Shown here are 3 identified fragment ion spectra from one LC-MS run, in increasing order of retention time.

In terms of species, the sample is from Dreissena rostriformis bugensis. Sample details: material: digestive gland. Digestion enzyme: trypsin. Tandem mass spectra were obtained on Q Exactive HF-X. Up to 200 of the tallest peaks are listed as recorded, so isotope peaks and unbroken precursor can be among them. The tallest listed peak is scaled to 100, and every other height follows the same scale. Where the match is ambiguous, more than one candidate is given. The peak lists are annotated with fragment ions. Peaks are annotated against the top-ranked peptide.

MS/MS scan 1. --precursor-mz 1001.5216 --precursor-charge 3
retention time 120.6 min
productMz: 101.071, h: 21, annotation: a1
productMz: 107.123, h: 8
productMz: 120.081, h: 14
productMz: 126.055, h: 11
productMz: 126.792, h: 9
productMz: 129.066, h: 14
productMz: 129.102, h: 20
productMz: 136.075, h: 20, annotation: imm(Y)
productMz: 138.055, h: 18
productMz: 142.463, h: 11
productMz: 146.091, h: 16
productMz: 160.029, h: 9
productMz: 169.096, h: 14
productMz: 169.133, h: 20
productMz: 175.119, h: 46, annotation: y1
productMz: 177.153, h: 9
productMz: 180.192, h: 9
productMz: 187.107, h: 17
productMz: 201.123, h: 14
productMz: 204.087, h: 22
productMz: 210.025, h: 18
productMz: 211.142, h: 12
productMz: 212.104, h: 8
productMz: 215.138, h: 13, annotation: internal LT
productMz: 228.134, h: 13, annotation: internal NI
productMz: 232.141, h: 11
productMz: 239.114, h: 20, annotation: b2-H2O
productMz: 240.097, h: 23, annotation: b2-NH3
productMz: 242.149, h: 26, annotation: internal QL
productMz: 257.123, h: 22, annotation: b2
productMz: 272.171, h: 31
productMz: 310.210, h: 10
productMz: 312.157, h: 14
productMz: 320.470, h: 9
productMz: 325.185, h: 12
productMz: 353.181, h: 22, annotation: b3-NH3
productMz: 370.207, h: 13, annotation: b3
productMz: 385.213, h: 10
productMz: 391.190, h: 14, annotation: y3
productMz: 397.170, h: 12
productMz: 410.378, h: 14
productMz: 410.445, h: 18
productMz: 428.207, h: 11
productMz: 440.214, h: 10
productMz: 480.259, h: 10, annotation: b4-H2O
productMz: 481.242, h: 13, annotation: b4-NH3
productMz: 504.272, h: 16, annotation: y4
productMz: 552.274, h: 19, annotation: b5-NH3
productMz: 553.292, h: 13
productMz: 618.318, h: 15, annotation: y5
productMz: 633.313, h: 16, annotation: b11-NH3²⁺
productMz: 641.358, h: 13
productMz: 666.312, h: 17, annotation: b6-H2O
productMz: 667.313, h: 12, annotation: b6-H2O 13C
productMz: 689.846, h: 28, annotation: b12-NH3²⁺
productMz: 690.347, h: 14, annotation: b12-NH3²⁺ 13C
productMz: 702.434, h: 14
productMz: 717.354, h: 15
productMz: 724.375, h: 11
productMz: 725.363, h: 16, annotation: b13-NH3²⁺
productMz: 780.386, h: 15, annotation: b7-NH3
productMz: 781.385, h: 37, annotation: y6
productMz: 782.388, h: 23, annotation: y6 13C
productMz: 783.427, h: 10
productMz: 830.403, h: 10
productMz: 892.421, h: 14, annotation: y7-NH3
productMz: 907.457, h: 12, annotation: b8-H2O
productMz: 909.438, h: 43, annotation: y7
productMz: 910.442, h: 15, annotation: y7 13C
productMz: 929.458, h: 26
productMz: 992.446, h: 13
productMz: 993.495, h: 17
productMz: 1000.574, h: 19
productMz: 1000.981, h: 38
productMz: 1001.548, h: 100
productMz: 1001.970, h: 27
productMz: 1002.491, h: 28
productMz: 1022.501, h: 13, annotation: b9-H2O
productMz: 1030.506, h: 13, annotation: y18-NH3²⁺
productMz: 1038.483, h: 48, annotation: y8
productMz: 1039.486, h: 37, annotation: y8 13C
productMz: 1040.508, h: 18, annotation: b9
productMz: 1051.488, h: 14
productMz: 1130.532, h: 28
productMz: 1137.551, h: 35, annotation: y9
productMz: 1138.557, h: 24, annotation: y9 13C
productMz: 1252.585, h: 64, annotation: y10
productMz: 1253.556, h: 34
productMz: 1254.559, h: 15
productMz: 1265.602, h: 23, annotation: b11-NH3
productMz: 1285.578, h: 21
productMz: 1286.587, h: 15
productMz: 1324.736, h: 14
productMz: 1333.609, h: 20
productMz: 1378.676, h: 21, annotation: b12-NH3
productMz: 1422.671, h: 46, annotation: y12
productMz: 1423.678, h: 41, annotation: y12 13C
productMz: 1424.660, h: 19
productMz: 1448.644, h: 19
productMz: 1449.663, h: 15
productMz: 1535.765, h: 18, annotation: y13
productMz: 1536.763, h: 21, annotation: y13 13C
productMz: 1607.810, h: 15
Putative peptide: QQLQADLQDKNIALGIDVEQYNLTDR as its M+1 isotope (prob. 85%)

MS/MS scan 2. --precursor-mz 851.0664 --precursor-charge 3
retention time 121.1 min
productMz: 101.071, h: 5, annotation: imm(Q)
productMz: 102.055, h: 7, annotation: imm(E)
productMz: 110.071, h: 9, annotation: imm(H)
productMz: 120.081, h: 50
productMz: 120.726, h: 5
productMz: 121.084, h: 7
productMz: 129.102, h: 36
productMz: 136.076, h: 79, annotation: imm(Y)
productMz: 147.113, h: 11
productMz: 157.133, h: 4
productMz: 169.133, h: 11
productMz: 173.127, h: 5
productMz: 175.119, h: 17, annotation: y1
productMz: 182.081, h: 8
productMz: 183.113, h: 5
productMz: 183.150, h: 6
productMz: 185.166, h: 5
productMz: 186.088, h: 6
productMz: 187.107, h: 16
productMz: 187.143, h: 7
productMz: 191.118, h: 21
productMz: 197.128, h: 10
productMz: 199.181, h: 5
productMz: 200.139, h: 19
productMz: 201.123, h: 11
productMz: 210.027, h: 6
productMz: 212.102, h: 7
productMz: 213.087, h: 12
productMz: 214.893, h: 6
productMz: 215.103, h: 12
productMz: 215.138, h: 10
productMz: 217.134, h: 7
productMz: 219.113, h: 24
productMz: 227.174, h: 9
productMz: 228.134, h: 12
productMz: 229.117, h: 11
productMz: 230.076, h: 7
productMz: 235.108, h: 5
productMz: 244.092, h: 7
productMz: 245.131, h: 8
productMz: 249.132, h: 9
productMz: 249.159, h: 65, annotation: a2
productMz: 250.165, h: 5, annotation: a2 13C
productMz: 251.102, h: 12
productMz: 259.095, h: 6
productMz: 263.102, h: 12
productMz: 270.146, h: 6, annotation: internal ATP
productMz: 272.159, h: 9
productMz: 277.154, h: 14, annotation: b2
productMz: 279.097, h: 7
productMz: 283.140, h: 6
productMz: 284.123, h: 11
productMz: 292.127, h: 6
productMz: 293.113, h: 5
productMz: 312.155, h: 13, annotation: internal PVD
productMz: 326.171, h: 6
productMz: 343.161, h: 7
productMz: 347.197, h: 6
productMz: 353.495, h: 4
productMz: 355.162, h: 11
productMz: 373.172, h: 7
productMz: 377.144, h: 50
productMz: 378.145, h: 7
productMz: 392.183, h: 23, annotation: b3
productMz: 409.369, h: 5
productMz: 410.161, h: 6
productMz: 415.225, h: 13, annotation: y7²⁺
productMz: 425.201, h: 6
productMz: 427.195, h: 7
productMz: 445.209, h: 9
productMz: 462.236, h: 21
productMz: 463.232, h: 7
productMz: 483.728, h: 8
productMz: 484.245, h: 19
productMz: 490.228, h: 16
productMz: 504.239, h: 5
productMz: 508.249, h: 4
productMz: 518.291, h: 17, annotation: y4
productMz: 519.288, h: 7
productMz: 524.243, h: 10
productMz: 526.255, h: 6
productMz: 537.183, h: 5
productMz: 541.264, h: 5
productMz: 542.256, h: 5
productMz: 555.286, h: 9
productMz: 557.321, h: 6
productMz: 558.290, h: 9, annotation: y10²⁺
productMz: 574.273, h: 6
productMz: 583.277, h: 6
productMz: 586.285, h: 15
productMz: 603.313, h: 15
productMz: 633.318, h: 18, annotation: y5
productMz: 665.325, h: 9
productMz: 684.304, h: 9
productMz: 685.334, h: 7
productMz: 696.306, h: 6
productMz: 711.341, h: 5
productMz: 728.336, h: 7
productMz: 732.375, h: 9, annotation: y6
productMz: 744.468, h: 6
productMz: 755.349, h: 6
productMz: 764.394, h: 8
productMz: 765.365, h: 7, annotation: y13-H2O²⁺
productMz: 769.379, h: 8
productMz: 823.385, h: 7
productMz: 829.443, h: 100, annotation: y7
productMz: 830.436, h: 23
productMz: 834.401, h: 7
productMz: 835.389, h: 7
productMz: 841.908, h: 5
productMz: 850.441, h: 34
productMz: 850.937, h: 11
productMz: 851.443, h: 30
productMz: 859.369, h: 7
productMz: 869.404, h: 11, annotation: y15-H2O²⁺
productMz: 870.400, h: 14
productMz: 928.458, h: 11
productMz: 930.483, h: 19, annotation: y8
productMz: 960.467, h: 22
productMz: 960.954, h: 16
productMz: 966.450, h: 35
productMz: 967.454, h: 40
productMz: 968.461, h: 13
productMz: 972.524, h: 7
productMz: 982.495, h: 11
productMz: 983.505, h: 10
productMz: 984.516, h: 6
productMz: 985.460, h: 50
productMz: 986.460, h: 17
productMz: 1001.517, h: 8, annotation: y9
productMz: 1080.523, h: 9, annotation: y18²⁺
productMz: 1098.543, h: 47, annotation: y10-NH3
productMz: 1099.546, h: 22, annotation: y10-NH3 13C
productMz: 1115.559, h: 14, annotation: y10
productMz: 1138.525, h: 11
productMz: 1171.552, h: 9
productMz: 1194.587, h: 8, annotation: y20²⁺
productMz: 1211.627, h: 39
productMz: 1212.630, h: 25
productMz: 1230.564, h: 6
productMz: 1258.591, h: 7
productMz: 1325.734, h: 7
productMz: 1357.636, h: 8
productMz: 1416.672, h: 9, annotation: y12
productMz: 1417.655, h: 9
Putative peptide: YIDLYQAHMWDNATPVDETLR (prob. 99%)

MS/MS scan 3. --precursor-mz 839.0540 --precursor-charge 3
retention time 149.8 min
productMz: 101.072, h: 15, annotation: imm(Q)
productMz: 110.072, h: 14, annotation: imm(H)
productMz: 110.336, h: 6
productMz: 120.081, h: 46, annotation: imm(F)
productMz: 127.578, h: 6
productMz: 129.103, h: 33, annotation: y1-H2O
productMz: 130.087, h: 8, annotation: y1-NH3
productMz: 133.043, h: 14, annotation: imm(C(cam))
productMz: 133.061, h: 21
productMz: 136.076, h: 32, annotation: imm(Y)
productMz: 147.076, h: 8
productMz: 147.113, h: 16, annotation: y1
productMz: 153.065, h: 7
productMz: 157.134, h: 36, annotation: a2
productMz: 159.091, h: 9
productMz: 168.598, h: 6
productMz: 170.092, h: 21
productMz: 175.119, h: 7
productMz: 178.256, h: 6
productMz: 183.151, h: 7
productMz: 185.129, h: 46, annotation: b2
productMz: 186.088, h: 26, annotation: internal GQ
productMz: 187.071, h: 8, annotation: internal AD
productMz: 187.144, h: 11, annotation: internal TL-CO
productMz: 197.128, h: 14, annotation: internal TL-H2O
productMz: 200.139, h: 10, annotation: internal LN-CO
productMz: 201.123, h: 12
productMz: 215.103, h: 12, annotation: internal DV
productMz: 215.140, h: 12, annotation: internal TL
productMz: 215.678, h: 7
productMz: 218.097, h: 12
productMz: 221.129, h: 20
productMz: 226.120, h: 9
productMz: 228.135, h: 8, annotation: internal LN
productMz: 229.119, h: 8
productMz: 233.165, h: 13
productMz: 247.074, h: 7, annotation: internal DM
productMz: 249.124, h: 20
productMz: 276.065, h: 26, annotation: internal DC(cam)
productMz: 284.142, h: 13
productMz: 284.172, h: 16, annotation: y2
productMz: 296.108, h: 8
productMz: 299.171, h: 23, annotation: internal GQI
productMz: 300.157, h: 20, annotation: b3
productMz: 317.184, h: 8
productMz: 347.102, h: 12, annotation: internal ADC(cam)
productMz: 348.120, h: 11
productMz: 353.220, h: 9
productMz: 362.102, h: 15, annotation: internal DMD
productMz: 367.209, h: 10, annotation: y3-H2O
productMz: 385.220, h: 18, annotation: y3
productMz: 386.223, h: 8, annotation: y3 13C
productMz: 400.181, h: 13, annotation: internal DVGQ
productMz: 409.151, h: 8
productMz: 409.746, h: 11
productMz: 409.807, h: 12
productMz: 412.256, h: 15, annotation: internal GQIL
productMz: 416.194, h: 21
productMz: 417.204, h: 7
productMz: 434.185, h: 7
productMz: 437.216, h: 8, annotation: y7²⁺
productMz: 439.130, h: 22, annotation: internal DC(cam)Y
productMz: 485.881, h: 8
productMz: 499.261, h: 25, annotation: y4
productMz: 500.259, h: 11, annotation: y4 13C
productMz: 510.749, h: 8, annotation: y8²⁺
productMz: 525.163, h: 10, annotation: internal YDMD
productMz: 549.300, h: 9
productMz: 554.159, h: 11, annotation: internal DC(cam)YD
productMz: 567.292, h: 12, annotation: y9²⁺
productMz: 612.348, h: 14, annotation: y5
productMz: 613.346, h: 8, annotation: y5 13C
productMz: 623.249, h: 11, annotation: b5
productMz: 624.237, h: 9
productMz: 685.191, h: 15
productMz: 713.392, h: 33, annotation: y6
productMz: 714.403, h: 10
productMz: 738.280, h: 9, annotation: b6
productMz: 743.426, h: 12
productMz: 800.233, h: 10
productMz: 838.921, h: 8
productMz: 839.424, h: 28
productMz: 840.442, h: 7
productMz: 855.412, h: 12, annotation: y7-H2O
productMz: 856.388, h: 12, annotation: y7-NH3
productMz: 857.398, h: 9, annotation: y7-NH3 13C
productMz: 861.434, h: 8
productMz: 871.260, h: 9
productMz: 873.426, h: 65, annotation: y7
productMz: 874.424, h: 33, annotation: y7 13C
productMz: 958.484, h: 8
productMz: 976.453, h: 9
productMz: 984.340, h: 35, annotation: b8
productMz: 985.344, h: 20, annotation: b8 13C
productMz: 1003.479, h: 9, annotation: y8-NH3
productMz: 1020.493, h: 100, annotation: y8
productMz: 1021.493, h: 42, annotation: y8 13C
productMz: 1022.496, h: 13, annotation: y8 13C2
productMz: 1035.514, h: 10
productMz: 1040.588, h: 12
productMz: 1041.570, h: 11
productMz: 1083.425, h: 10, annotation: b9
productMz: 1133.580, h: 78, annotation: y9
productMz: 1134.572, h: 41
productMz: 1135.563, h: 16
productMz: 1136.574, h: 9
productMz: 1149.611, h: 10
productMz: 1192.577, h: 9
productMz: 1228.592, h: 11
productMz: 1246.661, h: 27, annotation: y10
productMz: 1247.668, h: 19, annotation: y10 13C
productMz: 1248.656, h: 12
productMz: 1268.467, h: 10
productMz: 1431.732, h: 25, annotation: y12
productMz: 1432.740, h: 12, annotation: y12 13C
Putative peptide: IADC(cam)YDMDVGQILFC(cam)TLNTHK as its M+1 isotope (prob. 99%)